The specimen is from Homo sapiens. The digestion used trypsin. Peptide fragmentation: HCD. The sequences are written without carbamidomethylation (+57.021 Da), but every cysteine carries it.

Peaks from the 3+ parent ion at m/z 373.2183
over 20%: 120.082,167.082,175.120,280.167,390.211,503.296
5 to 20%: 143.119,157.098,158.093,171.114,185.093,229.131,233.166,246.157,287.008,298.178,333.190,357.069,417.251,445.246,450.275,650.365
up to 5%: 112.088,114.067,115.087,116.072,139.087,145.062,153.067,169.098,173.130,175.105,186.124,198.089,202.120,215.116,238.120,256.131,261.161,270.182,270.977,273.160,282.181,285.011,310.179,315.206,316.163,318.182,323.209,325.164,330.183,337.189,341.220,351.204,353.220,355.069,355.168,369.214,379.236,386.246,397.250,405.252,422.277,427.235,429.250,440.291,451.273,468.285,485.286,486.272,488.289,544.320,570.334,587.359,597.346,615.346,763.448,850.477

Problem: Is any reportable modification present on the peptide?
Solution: Modifications to report: none.

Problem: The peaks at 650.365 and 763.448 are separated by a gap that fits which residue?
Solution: Gap 113.083: leucine or isoleucine (L/I), residue mass 113.084.

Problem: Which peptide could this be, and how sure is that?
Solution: VAPSLFLGSAR - secure, 99%

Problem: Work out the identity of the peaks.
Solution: 175.120 = y1 | 246.157 = y2 | 333.190 = y3 | 390.211 = y4 | 503.296 = y5 | 650.365 = y6 | 763.448 = y7 | 850.477 = y8 | 171.114 = b2 | 468.285 = b5 | 158.093 = y1-NH3 | 229.131 = y2-NH3 | 316.163 = y3-NH3 | 485.286 = y5-H2O | 486.272 = y5-NH3 | 337.189 = b4-H2O | 450.275 = b5-H2O | 597.346 = b6-H2O | 143.119 = a2 | 440.291 = a5 | 145.062 = int GS | 157.098 = int PS-CO | 167.082 = int PS-H2O | 169.098 = int AP | 185.093 = int PS | 233.166 = int LF-CO | 238.120 = int APS-H2O | 256.131 = int APS | 261.161 = int LF | 280.167 = int PSL-H2O | 298.178 = int PSL | 318.182 = int FLG | 369.214 = int APSL | 445.246 = int PSLF | 112.088 = imm. R-NH3 | 120.082 = imm. F

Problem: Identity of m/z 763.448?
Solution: The annotation at m/z 763.448 is y7, which stands for the last 7 residues (LFLGSAR), charge 1+.

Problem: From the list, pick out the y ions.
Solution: y1, y2, y3, y4, y5, y6, y7 and y8.

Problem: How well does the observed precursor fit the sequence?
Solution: The theoretical value, m/z 373.2170, yields a relative error of +3.5 ppm.